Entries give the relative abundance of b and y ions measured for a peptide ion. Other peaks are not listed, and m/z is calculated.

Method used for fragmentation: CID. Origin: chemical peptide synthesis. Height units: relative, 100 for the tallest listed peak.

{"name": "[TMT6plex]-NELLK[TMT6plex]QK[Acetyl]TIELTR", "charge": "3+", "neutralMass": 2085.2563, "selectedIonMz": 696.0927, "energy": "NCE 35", "mz": [259.650, 276.167, 316.192, 344.213, 389.251, 473.256, 515.798, 518.293, 528.845, 586.340, 592.874, 631.377, 677.927, 699.424, 728.450, 732.425, 750.969, 784.992, 807.511, 849.514, 872.033, 902.531, 906.056, 956.580, 1030.589, 1056.682, 1184.740], "y": [3, 2, 3, 9, 20, 33, 1, 7, 18, 24, 27, 14, 37, 7, 36, 16, 8, 30, 44, 100, 11, 14, 29, 44, 12, 2, 1], "assignment": ["y4^2", "y2", "y5^2", "b1", "y3", "b2", "y8^2", "y4", "b5^2", "b3", "b6^2", "y5", "b7^2", "b4", "b8^2", "y6", "y10^2", "b9^2", "y11^2", "b10^2", "y12^2", "y7", "b11^2", "b12^2", "y8", "b5", "b6"]}

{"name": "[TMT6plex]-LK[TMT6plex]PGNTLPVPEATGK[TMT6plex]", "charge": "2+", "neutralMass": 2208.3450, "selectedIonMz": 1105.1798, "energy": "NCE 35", "mz": [343.254, 376.276, 433.297, 534.345, 591.884, 605.382, 640.411, 689.945, 700.512, 734.425, 802.992, 831.477, 854.586, 930.546, 934.056, 968.629, 1027.599, 1069.677, 1140.683, 1182.761, 1241.730, 1279.814, 1355.773, 1378.882, 1412.795, 1509.847, 1604.978, 1676.015, 1777.062, 1834.084, 1867.105], "y": [3, 3, 8, 7, 1, 25, 2, 4, 71, 1, 2, 100, 3, 2, 25, 13, 70, 15, 13, 42, 6, 3, 4, 51, 1, 50, 10, 3, 3, 1, 1], "assignment": ["b1", "y1", "y2", "y3", "b7^2", "y4", "b8^2", "b9^2", "b2", "y5", "b11^2", "y6", "b4", "y7", "y14^2", "b5", "y8", "b6", "y9", "b7", "y10", "b8", "y11", "b9", "y12", "y13", "b11", "b12", "b13", "b14", "y14"]}

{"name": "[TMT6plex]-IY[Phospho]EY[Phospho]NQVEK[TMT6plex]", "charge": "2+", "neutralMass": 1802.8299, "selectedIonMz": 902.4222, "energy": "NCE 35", "mz": [343.254, 376.276, 505.318, 586.284, 604.387, 715.327, 731.299, 732.445, 846.488, 958.356, 1072.399, 1089.518, 1200.458, 1218.561, 1299.526, 1428.569, 1461.590], "y": [53, 98, 80, 51, 44, 51, 3, 28, 27, 25, 42, 37, 71, 26, 62, 100, 68], "assignment": ["b1", "y1", "y2", "b2", "y3", "b3", "y8^2", "y4", "y5", "b4", "b5", "y6", "b6", "y7", "b7", "b8", "y8"]}